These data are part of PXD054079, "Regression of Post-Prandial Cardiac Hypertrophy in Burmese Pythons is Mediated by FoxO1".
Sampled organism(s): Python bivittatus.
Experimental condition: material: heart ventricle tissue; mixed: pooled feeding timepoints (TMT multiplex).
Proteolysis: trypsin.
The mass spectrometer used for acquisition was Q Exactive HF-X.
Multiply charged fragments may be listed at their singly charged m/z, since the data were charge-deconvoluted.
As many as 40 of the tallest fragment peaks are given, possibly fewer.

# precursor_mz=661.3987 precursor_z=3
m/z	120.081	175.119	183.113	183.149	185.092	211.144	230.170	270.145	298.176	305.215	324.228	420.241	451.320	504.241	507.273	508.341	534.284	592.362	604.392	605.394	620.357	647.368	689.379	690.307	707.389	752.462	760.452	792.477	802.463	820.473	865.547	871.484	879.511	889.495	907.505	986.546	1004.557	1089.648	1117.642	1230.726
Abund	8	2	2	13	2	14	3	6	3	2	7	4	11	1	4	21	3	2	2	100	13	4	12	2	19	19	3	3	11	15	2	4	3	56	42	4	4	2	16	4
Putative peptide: [TMTpro]-DSLSLSPLLFPGK[TMTpro] (confident, 99%)
Mods: a TMTpro tag on the N-terminus and a TMTpro tag on K13
Error: -0.1 ppm
Cleavages seen: 12 of 12
Protein match: NHL repeat-containing protein 2 (NHLRC2, A0A9F2RAS9)
Organism: Python bivittatus
Observed mass: 1981.174 Da
Stretches of unproven order: none
Annotation:
immonium F: 120.081
PL-28 internal: 183.149
SP internal: 185.092
PL internal: 211.144
LSP internal: 298.176
whole tag: 305.215
PLL internal: 324.228
b1: 420.241
y1: 451.320
b2: 507.273
y2: 508.341
a3: 592.362
y3: 605.394
b3: 620.357
b4-18: 689.379
b4: 707.389
y4: 752.462
a5: 792.477
b5-18: 802.463
b5: 820.473
y5: 865.547
a6: 879.511
b6-18: 889.495
b6: 907.505
b7-18: 986.546
b7: 1004.557
a8: 1089.648
b8: 1117.642
b9: 1230.726